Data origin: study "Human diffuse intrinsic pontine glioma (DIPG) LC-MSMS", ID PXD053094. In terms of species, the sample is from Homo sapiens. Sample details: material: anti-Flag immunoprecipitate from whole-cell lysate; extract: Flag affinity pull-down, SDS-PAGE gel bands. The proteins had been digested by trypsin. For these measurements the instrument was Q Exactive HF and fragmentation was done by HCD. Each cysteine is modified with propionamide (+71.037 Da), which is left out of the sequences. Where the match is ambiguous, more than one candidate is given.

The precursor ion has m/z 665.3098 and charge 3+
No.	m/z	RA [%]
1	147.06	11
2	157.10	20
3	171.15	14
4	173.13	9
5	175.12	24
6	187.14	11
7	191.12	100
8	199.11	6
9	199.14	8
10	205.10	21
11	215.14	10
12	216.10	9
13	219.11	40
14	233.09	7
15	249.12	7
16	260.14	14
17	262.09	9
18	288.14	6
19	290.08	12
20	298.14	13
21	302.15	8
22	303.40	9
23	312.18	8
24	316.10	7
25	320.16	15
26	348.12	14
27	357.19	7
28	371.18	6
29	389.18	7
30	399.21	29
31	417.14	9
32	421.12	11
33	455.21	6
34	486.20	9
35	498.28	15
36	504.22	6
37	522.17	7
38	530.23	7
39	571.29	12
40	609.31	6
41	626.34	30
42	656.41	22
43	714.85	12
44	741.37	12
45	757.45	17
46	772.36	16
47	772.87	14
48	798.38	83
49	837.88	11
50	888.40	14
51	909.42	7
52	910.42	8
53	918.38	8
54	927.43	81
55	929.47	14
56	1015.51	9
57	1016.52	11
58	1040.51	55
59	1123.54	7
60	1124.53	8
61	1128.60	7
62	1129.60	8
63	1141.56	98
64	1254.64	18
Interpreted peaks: [(175.12, "y1"), (312.18, "y2"), (399.21, "y3"), (498.28, "y4"), (626.34, "y5"), (741.37, "y6"), (798.38, "y7"), (927.43, "y8"), (1040.51, "y9"), (1141.56, "y10"), (571.29, "y10^2"), (1254.64, "y11"), (714.85, "y12^2"), (772.36, "y13^2"), (837.88, "y14^2"), (888.40, "y15^2"), (219.11, "b2"), (320.16, "b3"), (609.31, "y5-NH3"), (909.42, "y8-H2O"), (455.21, "y8-H2O^2"), (1123.54, "y10-H2O"), (1124.53, "y10-NH3"), (302.15, "b3-H2O"), (191.12, "a2"), (187.14, "IT-CO internal"), (205.10, "TM-CO internal"), (215.14, "IT internal"), (233.09, "TM internal"), (249.12, "FT internal"), (260.14, "CI-CO internal"), (262.09, "DC-CO internal"), (288.14, "CI internal"), (290.08, "DC internal"), (348.12, "TMD internal"), (371.18, "CIT-H2O internal"), (389.18, "CIT internal"), (421.12, "MDC internal"), (522.17, "TMDC internal"), (910.42, "y8-H2O 13C")]
Possible peptides:
#1 AFTMDCITLEGDQVSHR (prob. 99%)
Formula: C83H132N24O29S2; Monoisotopic mass: 1992.9033 Da; Mass error: +2.1 ppm; Explained intensity: 77%; Backbone bonds with an ion: 15 of 16; Protein: Structural maintenance of chromosomes protein 3 (SMC3, Q9UQE7); Organism: Homo sapiens; Measured neutral mass: 1992.908 Da